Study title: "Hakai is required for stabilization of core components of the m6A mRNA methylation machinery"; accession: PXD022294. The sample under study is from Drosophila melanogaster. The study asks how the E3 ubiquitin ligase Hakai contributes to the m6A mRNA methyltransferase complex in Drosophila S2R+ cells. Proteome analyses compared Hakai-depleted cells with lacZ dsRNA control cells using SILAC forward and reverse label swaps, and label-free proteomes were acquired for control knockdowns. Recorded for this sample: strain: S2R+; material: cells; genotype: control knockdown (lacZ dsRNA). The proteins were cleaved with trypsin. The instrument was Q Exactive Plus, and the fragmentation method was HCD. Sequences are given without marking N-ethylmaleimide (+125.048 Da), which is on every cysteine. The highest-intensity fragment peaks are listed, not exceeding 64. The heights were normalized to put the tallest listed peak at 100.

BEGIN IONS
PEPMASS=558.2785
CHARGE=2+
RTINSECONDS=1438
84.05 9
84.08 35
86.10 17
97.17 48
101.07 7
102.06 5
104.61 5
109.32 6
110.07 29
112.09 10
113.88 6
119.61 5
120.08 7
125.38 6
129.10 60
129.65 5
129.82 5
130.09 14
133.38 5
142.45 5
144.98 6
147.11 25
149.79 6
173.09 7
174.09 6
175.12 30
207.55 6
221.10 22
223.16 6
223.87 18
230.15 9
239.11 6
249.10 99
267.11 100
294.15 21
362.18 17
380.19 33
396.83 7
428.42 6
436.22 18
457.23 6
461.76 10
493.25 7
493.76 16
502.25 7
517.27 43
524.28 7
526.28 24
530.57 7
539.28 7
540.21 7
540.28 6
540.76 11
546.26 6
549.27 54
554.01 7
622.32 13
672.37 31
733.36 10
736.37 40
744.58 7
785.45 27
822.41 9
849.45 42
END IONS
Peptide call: EHINSVAAM(ox)K (confidence 99%)
PTMs: oxidation on M9
Formula: C46H78N14O16S
Calculated mass: 1114.5441 Da
Precursor mass error: -1.5 ppm
Bonds covered: 7 of 9
Organism: Drosophila melanogaster
Neutral mass: 1114.542 Da
Order taken from the database: S5-V6
Peak identities:
84.05  E-H2O immonium
84.08  K-NH3 immonium
86.10  L/I immonium
102.06  a1
110.07  H immonium
129.10  y1-H2O
130.09  y1-NH3
147.11  y1
230.15  y2-CH4SO
239.11  a2
249.10  b2-H2O
267.11  b2
294.15  y2
362.18  b3-H2O
380.19  b3
436.22  y4
461.76  y9-CH4SO++
493.76  y9++
526.28  prec-CH4SO++
549.27  prec-H2O++
622.32  y6
672.37  y7-CH4SO
733.36  b7-H2O
736.37  y7
785.45  y8-CH4SO
822.41  b8
849.45  y8